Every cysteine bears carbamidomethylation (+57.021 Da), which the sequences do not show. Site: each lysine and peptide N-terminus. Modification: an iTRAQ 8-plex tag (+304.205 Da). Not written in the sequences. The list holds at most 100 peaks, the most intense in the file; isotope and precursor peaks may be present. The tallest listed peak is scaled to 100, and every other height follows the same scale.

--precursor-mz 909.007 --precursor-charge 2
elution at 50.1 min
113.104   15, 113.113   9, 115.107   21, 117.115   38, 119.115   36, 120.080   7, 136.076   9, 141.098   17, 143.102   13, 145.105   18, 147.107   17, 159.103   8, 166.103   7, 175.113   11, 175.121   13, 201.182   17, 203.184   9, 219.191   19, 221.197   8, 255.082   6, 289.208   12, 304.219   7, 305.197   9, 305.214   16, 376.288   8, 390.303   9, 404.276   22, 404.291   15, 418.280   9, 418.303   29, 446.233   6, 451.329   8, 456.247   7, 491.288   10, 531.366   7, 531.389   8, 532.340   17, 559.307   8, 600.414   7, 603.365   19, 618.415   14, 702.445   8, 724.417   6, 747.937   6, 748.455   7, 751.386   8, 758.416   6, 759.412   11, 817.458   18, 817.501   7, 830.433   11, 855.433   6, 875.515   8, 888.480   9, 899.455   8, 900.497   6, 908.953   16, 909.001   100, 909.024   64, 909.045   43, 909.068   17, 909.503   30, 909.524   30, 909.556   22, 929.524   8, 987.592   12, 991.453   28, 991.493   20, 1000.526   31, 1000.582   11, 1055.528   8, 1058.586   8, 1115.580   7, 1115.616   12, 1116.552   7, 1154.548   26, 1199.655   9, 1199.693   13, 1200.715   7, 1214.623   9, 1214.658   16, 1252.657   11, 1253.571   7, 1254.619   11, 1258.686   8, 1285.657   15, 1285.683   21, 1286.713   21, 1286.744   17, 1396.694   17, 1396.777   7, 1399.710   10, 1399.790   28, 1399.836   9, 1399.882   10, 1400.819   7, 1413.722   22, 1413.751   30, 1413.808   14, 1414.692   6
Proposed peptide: VQAVDAVAAELAAER
How sure: 99%
Modified residues: only the fixed ones; Theoretical neutral mass: 1815.9997 Da; Backbone bonds with an ion: 11 of 14; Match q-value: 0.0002; Organism: Felis catus
Annotated peaks: 113.10 reporter | 113.11 reporter | 115.11 reporter | 117.12 reporter | 119.12 reporter | 175.12 y1 | 305.21 cleaved tag | 376.29 a1 | 404.28 b1 | 446.23 y4 | 456.25 y9-H2O 2+ | 532.34 b2 | 559.31 y5 | 603.37 b3 | 702.45 b4 | 759.41 y7 | 817.46 b5 | 830.43 y8 | 900.50 prec-NH3 2+ | 909.00 prec 2+ | 929.52 y9 | 987.59 b7 | 1000.53 y10 | 1115.58 y11 | 1214.62 y12 | 1258.69 b10 | 1285.68 y13 | 1396.69 y14-NH3 | 1413.72 y14

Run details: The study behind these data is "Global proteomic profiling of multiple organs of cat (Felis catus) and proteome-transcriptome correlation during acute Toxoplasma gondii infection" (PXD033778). Sample species: Felis catus. The sample: time: 7 days post-infection. Proteolysis was carried out with trypsin. Recorded on TripleTOF 5600.